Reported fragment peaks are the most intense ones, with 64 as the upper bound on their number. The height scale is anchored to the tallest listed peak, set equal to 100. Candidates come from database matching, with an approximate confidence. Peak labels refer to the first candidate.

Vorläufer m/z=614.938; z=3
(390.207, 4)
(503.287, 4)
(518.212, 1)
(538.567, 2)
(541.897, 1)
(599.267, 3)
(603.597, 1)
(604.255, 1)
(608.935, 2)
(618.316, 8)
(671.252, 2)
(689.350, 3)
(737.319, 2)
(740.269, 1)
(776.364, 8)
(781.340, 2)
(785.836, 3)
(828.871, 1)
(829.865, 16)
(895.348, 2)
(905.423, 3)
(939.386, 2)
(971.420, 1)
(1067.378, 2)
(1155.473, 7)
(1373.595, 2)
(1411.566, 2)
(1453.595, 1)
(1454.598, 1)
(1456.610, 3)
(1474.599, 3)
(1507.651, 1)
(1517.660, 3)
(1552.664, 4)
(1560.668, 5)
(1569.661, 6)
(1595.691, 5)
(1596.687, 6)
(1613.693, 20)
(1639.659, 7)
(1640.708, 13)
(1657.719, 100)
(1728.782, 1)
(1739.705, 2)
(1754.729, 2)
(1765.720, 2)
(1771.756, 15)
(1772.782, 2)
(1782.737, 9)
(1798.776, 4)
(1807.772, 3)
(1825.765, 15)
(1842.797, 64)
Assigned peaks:
390.207	y3
503.287	y4
618.316	y5
689.350	y6
737.319	y13²⁺
1560.668	y14
1657.719	y15
1771.756	y16
1453.595	b14
1456.610	y13-NH3
1754.729	y16-NH3
608.935	parent-H2O³⁺
1842.797	parent
1454.598	b14 isotope
Sequence: ANPSTTVITESADISQR plus an iron(III) ion in place of three protons (+52.911 Da), site not determined (highly likely, 90%)
Taxon: Periconia digitata
Precursor neutral mass: 1841.792 Da

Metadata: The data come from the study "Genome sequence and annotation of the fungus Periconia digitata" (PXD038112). Derived from Periconia digitata. Proteomic data were generated to support genome annotation of the fungus Periconia digitata, grown in several liquid media. Mycelium proteins were extracted sequentially with different buffers and analysed by LC-MS/MS. Experimental condition: strain: Y3 (CNCM I-4278); material: mycelium. The protease used was trypsin. Instrument: timsTOF Pro.